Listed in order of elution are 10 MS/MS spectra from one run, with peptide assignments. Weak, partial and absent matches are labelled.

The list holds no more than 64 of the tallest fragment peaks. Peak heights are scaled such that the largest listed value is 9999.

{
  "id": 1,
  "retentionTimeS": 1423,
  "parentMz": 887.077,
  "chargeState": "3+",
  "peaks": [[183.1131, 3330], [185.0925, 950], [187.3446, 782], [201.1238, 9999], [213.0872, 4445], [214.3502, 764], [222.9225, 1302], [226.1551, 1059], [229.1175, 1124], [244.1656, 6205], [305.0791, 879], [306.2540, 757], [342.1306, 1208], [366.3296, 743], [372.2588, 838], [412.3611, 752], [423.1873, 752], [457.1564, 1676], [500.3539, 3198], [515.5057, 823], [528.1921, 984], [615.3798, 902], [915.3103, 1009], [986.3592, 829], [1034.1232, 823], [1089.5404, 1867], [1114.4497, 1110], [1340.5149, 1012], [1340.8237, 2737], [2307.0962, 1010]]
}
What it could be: {"EVPDEDAEEEAKEVTEEDDKKPK": "90%"}
Share of listed intensity explained: 65%
Marked peaks: y2 = 244.17; y3 = 372.26; y4 = 500.35; y5 = 615.38; y9 = 1089.54; b2 = 229.12; y2-H2O = 226.16; b4-H2O = 423.19; a2 = 201.12; int. PD-CO = 185.09; int. PD = 213.09; int. PDE = 342.13; int. PDED = 457.16; int. PDEDA = 528.19

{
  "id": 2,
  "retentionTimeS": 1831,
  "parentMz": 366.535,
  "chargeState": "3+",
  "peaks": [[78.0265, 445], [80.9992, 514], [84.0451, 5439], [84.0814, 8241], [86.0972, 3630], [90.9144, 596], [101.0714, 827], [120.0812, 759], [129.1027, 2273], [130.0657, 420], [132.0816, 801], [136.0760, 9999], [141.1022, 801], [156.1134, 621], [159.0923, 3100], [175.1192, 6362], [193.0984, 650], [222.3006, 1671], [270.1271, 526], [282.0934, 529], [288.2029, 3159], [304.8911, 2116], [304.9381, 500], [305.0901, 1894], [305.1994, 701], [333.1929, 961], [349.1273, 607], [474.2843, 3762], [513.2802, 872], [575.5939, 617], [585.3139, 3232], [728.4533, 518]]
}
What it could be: {"KFGYQWLR": "75%"}
Marked peaks: y1 = 175.12; y2 = 288.20; y3 = 474.28; b3 = 333.19; y4-NH3 = 585.31; a3 = 305.20; immonium Q-NH3 = 84.05; immonium K-NH3 = 84.08; immonium L/I = 86.10; immonium Q = 101.07; immonium F = 120.08; immonium Y = 136.08; immonium W = 159.09

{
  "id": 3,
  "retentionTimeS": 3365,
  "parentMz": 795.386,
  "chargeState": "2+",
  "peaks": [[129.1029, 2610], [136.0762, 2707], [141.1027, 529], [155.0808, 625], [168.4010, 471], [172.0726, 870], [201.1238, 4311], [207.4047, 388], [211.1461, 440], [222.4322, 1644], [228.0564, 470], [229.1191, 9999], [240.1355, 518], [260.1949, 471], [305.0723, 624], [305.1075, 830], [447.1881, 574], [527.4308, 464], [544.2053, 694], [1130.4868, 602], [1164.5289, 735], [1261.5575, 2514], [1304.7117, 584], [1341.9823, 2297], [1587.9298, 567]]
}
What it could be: no confident match

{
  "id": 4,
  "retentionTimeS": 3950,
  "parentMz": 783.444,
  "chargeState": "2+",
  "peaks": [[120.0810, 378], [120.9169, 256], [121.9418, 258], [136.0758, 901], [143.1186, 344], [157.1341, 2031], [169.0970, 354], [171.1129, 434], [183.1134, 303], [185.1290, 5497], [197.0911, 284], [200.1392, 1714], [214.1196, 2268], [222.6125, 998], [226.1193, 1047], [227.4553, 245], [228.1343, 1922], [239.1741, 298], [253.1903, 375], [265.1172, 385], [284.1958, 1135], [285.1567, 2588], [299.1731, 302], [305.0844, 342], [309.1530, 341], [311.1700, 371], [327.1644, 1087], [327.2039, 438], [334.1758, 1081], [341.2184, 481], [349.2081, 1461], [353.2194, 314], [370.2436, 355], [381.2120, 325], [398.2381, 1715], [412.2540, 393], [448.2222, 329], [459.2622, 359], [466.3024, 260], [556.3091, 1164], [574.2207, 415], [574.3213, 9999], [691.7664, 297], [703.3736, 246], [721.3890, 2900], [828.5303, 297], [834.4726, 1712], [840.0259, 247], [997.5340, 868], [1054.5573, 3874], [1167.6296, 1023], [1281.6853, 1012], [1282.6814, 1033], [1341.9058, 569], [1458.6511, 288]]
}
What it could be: no peptide assigned

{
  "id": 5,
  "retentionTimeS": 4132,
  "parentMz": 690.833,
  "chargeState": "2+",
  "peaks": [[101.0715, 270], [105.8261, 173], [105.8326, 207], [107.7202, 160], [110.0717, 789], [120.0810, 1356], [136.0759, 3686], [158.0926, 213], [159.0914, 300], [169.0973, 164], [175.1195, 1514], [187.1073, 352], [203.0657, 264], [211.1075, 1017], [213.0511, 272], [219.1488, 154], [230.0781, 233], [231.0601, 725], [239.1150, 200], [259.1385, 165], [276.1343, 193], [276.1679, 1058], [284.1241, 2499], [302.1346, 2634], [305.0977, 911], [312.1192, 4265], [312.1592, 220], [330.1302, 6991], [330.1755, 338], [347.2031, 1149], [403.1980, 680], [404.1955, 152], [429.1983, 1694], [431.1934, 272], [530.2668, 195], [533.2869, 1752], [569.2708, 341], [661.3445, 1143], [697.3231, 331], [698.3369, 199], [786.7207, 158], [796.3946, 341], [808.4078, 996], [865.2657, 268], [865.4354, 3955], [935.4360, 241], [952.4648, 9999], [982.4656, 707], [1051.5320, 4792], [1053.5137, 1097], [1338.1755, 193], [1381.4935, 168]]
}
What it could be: no peptide assigned

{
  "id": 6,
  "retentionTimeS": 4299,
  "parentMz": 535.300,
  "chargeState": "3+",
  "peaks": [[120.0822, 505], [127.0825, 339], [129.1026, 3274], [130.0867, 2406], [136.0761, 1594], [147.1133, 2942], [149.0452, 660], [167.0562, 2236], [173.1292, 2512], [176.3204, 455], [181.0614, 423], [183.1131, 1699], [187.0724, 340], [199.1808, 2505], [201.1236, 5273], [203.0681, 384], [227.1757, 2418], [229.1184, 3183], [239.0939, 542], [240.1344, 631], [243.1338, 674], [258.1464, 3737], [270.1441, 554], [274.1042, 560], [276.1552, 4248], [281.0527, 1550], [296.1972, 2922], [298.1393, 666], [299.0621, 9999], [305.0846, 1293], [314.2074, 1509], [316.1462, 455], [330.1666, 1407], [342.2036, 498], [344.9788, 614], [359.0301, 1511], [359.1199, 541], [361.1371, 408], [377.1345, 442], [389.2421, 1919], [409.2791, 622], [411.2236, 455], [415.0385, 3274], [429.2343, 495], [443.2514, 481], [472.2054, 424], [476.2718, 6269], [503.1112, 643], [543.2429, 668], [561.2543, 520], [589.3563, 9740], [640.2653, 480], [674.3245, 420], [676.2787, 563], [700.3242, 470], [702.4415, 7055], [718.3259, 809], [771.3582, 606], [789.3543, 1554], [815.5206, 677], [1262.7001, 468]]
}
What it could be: {"LDLSSSDALILSIEK": "99%"}
Share of listed intensity explained: 63%
Marked peaks: y1 = 147.11; y2 = 276.16; y3 = 389.24; y4 = 476.27; y5 = 589.36; y6 = 702.44; y7 = 815.52; y12 = 1262.70; b2 = 229.12; b3 = 342.20; b4 = 429.23; b7 = 718.33; b8 = 789.35; y1-H2O = 129.10; y1-NH3 = 130.09; y2-H2O = 258.15; b4-H2O = 411.22; b7-H2O = 700.32; b8-H2O = 771.36; a2 = 201.12; a3 = 314.21; int. DA = 187.07; int. LI-CO = 199.18; int. SD = 203.07; int. LI = 227.18; int. IE = 243.13; int. SDA = 274.10; int. SIE = 330.17; int. SSDA = 361.14; int. LSIE = 443.25

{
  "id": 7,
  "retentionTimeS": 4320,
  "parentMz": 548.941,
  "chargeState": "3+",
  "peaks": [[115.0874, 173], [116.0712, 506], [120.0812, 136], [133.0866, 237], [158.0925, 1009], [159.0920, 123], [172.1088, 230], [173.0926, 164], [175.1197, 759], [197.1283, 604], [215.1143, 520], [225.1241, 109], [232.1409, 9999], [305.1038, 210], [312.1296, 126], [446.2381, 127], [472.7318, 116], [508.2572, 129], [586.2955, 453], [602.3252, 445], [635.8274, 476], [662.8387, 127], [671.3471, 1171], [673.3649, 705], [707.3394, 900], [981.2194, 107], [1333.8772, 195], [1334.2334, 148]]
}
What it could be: no confident match

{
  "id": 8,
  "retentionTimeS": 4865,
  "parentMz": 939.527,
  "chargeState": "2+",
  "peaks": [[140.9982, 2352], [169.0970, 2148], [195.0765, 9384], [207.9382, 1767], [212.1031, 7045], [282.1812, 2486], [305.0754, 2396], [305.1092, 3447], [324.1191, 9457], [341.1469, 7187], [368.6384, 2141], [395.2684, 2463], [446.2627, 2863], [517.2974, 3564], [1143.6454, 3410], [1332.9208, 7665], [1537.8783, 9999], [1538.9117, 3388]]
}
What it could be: {"NPEPALLSALNAAVAGLEK": "90%"}
Share of listed intensity explained: 72%
Marked peaks: y4 = 446.26; y5 = 517.30; y12 = 1143.65; y16 = 1537.88; b2 = 212.10; b3 = 341.15; b2-NH3 = 195.08; b3-NH3 = 324.12; int. PA = 169.10; int. PAL = 282.18; int. PALL = 395.27

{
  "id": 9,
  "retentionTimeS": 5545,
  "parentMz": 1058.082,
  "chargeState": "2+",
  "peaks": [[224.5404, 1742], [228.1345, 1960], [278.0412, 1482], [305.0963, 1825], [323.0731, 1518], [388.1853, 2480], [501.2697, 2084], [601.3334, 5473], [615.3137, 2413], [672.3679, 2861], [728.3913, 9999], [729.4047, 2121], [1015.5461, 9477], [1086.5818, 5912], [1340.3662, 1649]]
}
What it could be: {"[Gln->pyro-Glu]-QLYLNLSTLAPFVAGPNSVK": "90%"}
Share of listed intensity explained: 80%
Marked peaks: y6 = 601.33; y7 = 672.37; y10 = 1015.55; y11 = 1086.58; b3 = 388.19; b4 = 501.27; b5 = 615.31; b6 = 728.39; int. LN = 228.13

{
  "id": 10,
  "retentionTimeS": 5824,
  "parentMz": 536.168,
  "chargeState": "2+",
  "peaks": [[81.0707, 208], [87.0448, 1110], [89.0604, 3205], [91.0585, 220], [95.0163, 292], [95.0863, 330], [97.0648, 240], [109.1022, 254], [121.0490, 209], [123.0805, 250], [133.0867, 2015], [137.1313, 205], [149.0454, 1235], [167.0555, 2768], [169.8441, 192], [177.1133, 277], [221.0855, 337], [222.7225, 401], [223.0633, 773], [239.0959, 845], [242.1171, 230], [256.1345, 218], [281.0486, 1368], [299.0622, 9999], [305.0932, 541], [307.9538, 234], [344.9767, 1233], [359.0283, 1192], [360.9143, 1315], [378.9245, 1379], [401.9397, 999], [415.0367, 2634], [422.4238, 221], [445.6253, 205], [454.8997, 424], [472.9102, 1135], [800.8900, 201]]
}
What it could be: not identified

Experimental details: The sample was sourced from Sordaria macrospora. The study compares the proteomes of wild-type Sordaria macrospora sexual spores (ascospores) and vegetative mycelium to understand spore stress resistance. Three biological replicates per stage were analysed by label-free quantitative LC-MS after gel fractionation of each sample. Recorded for this sample: genotype: wild type; medium: SWG medium. Digestion of the proteins employed trypsin. Fragmentation by HCD; spectra measured on Q Exactive HF.